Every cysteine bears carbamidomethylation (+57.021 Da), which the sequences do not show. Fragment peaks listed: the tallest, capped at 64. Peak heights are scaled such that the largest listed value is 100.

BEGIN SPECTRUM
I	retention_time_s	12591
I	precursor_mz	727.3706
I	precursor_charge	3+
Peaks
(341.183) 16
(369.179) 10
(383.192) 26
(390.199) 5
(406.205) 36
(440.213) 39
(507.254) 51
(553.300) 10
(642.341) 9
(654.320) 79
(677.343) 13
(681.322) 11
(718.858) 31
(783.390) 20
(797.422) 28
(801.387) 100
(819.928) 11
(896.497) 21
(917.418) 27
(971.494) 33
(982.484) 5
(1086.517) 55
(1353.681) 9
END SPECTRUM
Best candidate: ETGVALAANPGIDGLFFTGSSR
Probability correct: 90%
Modified residues: none; Calculated monoisotopic mass: 2179.0909 Da; Mass error: -0.4 ppm; Explained intensity: 73%; Backbone bonds with an ion: 8 of 21; Protein's organism: Pseudomonas putida
Fragment matches: 406.205 (y4), 507.254 (y5), 654.320 (y6), 801.387 (y7), 971.494 (y9), 1086.517 (y10), 1353.681 (y13), 677.343 (y13++), 642.341 (b7), 369.179 (b4-H2O), 440.213 (b5-H2O), 553.300 (b6-H2O), 383.192 (internal-PGID)

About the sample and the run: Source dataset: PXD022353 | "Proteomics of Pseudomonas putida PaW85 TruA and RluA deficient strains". Derived from Pseudomonas putida KT2440. Recorded for this sample: strain: PaW85 (KT2440 isogenic); material: whole cells; genotype: wild type; medium: M9 glucose + casamino acids; time: mid-log phase. The proteins had been digested by trypsin. What were the spectra measured on? LTQ Orbitrap XL.